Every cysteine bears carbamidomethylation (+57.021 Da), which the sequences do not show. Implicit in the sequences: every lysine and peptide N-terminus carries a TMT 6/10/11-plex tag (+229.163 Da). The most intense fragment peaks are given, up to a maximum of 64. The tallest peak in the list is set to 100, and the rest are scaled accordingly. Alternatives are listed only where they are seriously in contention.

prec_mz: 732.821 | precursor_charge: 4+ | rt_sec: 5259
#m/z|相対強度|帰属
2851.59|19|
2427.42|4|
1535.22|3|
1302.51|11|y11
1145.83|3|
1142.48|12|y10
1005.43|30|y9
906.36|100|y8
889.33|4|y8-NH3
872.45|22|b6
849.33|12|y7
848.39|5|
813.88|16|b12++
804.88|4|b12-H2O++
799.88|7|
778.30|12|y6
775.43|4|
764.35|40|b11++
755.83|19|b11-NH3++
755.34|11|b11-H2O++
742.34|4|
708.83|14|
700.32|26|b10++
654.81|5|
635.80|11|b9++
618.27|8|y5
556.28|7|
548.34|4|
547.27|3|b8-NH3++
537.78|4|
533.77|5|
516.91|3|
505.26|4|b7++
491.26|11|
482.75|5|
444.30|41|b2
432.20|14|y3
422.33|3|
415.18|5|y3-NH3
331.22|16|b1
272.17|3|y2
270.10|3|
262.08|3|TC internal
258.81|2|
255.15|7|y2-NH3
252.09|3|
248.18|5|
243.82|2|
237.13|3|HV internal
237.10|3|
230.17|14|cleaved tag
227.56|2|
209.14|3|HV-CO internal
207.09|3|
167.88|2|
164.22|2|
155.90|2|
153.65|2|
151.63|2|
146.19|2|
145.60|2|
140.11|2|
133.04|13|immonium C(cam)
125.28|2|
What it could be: {"TLPCGNHTCEQVCHVGACGECPR": "very strong, 99%"}
Modified residues: only the fixed ones
Molecular formula: C113[13C]4H187N38[15N]O39S5
Theoretical neutral mass: 2927.2556 Da
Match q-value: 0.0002
Source protein: NF-X1-type zinc finger protein NFXL1 (NFXL1, Q6ZNB6)
Position in protein: 368-390
Taxon: Homo sapiens
Order not fixed by the main ion series: P3-N6, T8-C9, G19-E20, P22-R23

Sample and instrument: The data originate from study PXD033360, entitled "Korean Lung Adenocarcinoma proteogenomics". The analysed material came from Homo sapiens. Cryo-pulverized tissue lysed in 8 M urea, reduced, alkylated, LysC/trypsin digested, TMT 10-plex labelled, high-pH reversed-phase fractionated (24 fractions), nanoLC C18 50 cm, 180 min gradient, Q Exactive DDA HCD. Conditions of this sample: material: lung tissue; clinical group: never-smoker lung adenocarcinoma without EGFR or ALK alteration; extract: tryptic peptides, high-pH reversed-phase fraction, global proteome; fraction: 3. The peptides result from digestion with trypsin. The instrument in this experiment was Q Exactive; ions were fragmented by HCD.